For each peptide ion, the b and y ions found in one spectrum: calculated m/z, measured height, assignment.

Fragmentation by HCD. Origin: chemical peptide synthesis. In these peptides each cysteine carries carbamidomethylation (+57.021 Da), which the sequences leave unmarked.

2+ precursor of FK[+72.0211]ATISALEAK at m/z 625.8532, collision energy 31
903.515(100) <y9>;147.113(59) <y1>
348.192(57) <b2>;832.477(51) <y8>
618.346(34) <y6>;904.514(31) <b8>
218.150(20) <y2>;552.319(16) <y10(2+)>
460.277(13) <y4>;731.430(12) <y7>
531.314(11) <y5>;419.229(11) <b3>
347.193(10) <y3>;520.277(10) <b4>
1103.631(2) <y10>;633.361(1) <b5>
317.184(1) <b5(2+)>

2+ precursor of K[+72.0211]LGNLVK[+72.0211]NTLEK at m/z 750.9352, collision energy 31
1187.663(100) <y10>;804.446(66) <y6>
147.113(46) <y1>;314.207(46) <b2>
903.515(42) <y7>;371.229(37) <b3>
604.330(37) <y5>;485.272(27) <b4>
598.356(26) <b5>;1130.642(24) <y9>
276.155(24) <y2>;1016.599(17) <y8>
1300.747(15) <y11>;490.287(12) <y4>
389.239(9) <y3>;697.424(6) <b6>
1112.631(4) <b9>;594.335(2) <y10(2+)>
556.819(1) <b9(2+)>

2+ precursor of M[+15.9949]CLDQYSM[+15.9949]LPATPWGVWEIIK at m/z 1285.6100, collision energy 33
1396.762(100) <y12>;1127.625(95) <y9>
688.403(60) <y5>;844.493(30) <y7>
260.197(21) <y2>;502.324(19) <y4>
1228.672(19) <y10>;373.281(17) <y3>
147.113(16) <y1>;787.471(11) <y6>
1509.846(10) <y13>;1030.572(7) <y8>
1743.914(7) <y15>;1299.710(6) <y11>
1656.882(5) <y14>

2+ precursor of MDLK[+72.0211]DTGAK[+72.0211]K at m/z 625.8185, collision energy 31
691.362(100) <y6>;247.075(48) <b2>
147.113(42) <y1>;891.478(33) <y7>
576.335(33) <y5>;502.785(20) <y8(2+)>
1119.589(19) <y9>;560.275(14) <b4>
347.229(13) <y2>;1004.562(13) <y8>
360.159(12) <b3>;475.287(11) <y4>
418.266(9) <y3>;446.243(6) <y7(2+)>
904.408(2) <b8>;452.708(1) <b8(2+)>
552.766(1) <b9(2+)>

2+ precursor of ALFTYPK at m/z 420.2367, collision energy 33
244.166(100) <y2>;655.345(30) <y5>
147.113(24) <y1>;407.229(21) <y3>
185.128(14) <b2>;508.277(13) <y4>
768.429(1) <y6>

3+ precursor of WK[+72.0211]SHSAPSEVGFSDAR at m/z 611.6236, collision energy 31
652.305(100) <y6>;246.156(54) <y2>
769.363(32) <b6>;751.373(29) <y7>
175.119(21) <y1>;448.215(20) <y4>
595.283(18) <y5>;1082.490(18) <b9>
541.749(13) <b9(2+)>;385.185(13) <b6(2+)>
477.227(11) <b8(2+)>;387.203(9) <b2>
880.416(9) <y8>;1064.501(9) <y10>
967.448(9) <y9>;376.190(9) <y7(2+)>
298.145(7) <y5(2+)>;474.235(7) <b3>
349.666(7) <b5(2+)>;361.183(6) <y3>
1238.580(6) <b11>;306.150(4) <b4(2+)>
953.448(3) <b8>;619.794(3) <b11(2+)>
698.326(3) <b5>;568.273(3) <y11(2+)>
484.228(2) <y9(2+)>;433.711(2) <b7(2+)>
723.834(1) <y14(2+)>;866.416(1) <b7>
1135.538(1) <y11>;326.656(1) <y6(2+)>
1181.559(1) <b10>;1222.570(1) <y12>
794.357(1) <b14(2+)>

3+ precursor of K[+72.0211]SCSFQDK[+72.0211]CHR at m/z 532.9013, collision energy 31
175.119(100) <y1>;288.155(13) <b2>
312.178(7) <y2>;341.647(2) <b5(2+)>
405.676(2) <b6(2+)>;643.263(1) <b9(2+)>
448.186(1) <b3>

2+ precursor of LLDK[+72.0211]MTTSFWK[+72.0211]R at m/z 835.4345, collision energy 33
997.510(100) <y7>;1128.551(80) <y8>
896.462(43) <y6>;1443.694(40) <y10>
175.119(38) <y1>;795.415(34) <y5>
227.175(24) <b2>;1328.667(18) <y9>
708.383(17) <y4>;561.314(13) <y3>
342.202(12) <b3>;375.235(10) <y2>

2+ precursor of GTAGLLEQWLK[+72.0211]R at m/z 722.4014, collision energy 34
1044.584(100) <y7>;931.500(93) <y6>
802.457(45) <y5>;175.119(32) <y1>
674.398(30) <y4>;1214.689(26) <y9>
375.235(20) <y2>;488.319(19) <y3>
287.135(13) <b4>;1157.668(13) <y8>
1285.726(8) <y10>;159.076(7) <b2>
400.219(6) <b5>;230.114(5) <b3>
513.303(2) <b6>

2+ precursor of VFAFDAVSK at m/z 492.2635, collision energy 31
737.383(100) <y7>;247.144(55) <b2>
666.346(32) <y6>;884.451(31) <y8>
234.145(23) <y2>;147.113(18) <y1>
404.250(18) <y4>;333.213(16) <y3>
519.277(16) <y5>;318.181(15) <b3>
651.314(4) <b6>;750.382(4) <b7>
442.729(3) <y8(2+)>;580.277(1) <b5>
333.676(1) <y6(2+)>